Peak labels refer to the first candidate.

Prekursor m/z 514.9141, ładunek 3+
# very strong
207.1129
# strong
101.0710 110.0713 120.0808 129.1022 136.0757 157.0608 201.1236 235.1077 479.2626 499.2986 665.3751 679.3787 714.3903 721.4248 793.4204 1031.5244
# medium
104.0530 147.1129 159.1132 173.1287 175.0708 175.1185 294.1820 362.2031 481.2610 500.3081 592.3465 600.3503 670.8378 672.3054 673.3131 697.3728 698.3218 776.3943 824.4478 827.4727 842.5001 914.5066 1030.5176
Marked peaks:
Y immonium: 136.0757
F immonium: 120.0808
Q immonium: 101.0710
y1-H2O: 129.1022
H immonium: 110.0713
y7: 824.4478
y8^2+: 481.2610
y1: 147.1129
M immonium: 104.0530
a2: 175.0708
y3: 362.2031
y11^2+: 670.8378
ID: SDMFTHSLYVSQK
Assignment confidence: fairly confident, 90%
PTMs: none; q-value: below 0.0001; Protein: rRNA (Guanine-N(2)-)-methyltransferase (Celly_0234, F0RH31); Residues: 111-123; Precursor neutral mass: 1541.720 Da; Order not fixed by the main ion series: S1-D2, M3-T5, S7-V10, S11-Q12

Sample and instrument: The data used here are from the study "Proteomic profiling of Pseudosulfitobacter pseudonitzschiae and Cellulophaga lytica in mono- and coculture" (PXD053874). Species in the dataset: Cellulophaga lytica and Pseudosulfitobacter pseudonitzschiae. Conditions of this sample: material: cells from agar colonies; medium: RMAR agar (1.2% agar). Proteins were cut into peptides with trypsin. Instrument: Orbitrap Exploris 480 (fragmentation by HCD).